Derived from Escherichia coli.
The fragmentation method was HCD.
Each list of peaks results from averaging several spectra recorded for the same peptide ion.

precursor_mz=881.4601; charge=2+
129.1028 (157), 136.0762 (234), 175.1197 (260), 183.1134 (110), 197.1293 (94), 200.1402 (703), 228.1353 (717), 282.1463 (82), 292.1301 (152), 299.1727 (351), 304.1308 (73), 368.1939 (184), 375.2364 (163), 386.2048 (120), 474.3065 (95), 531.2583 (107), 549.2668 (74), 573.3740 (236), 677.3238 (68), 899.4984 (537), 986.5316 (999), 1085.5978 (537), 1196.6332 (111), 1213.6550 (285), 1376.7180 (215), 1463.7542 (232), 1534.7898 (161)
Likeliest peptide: NIASYQVSPNDVVSIR
Posterior probability: 99%
Modifications: none | Chemical formula: C76H124N22O26 | Theoretical neutral mass: 1760.9057 Da | Cleavages seen: 11 of 15 | Order not shown by the fragments: N1-I2, P9-D11, S14-I15
Interpreted peaks:
175.1197  y1
375.2364  y3
474.3065  y4
573.3740  y5
899.4984  y8
986.5316  y9
1085.5978  y10
1213.6550  y11
1376.7180  y12
1463.7542  y13
1534.7898  y14
228.1353  b2
299.1727  b3
386.2048  b4
549.2668  b5
677.3238  b6
1196.6332  y11-NH3
282.1463  b3-NH3
368.1939  b4-H2O
531.2583  b5-H2O
200.1402  a2
292.1301  internal-YQ
136.0762  immonium Y